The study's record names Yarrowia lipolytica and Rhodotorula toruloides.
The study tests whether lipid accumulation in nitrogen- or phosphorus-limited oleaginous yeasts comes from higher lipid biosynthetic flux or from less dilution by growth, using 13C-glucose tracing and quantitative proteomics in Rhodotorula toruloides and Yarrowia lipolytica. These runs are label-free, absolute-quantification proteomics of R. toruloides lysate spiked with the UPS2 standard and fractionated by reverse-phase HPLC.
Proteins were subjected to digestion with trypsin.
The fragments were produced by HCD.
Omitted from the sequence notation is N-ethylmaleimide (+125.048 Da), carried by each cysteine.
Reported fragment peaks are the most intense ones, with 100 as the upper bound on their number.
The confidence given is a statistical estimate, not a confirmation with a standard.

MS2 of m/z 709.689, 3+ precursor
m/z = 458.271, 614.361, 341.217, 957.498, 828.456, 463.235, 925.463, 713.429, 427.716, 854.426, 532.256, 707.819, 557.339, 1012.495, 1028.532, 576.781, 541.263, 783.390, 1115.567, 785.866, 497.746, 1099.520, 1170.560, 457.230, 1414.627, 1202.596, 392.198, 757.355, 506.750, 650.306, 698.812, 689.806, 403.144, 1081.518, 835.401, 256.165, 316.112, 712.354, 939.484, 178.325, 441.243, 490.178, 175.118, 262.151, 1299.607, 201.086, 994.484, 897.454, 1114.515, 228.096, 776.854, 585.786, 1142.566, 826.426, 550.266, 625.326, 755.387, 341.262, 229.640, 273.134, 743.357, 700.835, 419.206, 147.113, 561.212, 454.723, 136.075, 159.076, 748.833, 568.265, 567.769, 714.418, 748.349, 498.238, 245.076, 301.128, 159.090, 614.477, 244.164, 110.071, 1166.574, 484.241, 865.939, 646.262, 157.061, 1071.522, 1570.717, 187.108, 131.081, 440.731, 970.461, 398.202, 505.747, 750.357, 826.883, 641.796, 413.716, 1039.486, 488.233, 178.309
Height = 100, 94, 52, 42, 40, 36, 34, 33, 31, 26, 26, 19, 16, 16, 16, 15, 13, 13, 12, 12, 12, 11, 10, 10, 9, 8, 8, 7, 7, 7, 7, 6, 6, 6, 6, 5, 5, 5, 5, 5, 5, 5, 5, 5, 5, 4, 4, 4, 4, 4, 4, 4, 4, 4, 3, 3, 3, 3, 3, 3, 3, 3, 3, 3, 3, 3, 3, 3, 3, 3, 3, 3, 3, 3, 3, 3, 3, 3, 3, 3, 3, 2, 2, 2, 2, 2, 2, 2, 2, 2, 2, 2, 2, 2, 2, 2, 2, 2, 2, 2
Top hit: NWRPASAAASSAEDVGVPVSR (99%)
PTMs: none | Calculated monoisotopic mass: 2126.0505 Da | Matched intensity: 82% | Bond coverage: 17 of 20 | Protein match: polynucleotide adenylyltransferase (FGENESH: predicted gene_10.208, A0A0K3CM36) | Observed mass: 2126.045 Da | Residues the ladder does not order: N1-W2, P4-A5, P18-V19
Fragment annotation: 131.081 (internal-AS-CO), 159.076 (internal-AS), 159.090 (immonium W), 175.118 (y1), 187.108 (internal-VS), 201.086 (internal-AE), 229.640 (y4++), 245.076 (internal-ED), 256.165 (internal-VGV), 262.151 (y2), 273.134 (a2), 301.128 (b2), 316.112 (internal-AED), 392.198 (b7++), 398.202 (internal-PASAA), 403.144 (internal-SAED), 419.206 (b8-NH3++), 427.716 (b8++), 441.243 (y4-NH3), 454.723 (b9-NH3++), 457.230 (b3), 458.271 (y4), 463.235 (b9++), 497.746 (b10-H2O++), 498.238 (b10-NH3++), 506.750 (b10++), 541.263 (b11-H2O++), 550.266 (b11++), 557.339 (y5), 576.781 (b12-H2O++), 585.786 (b12++), 614.361 (y6), 625.326 (b5), 641.796 (b13-NH3++), 650.306 (b13++), 698.812 (b14-H2O++), 707.819 (b14++), 712.354 (b6), 713.429 (y7), 743.357 (y16-NH3++), 748.349 (b15-H2O++), 757.355 (b15++), 776.854 (b16-H2O++), 783.390 (b7), 785.866 (b16++), 826.426 (a8), 826.883 (b17-NH3++), 828.456 (y8), 835.401 (b17++), 854.426 (b8), 925.463 (b9), 939.484 (y9-H2O), 957.498 (y9), 994.484 (b10-H2O), 1012.495 (b10), 1028.532 (y10), 1081.518 (b11-H2O), 1099.520 (b11), 1115.567 (y11), 1142.566 (a12), 1170.560 (b12), 1202.596 (y12), 1299.607 (b13), 1414.627 (b14), 1570.717 (b16)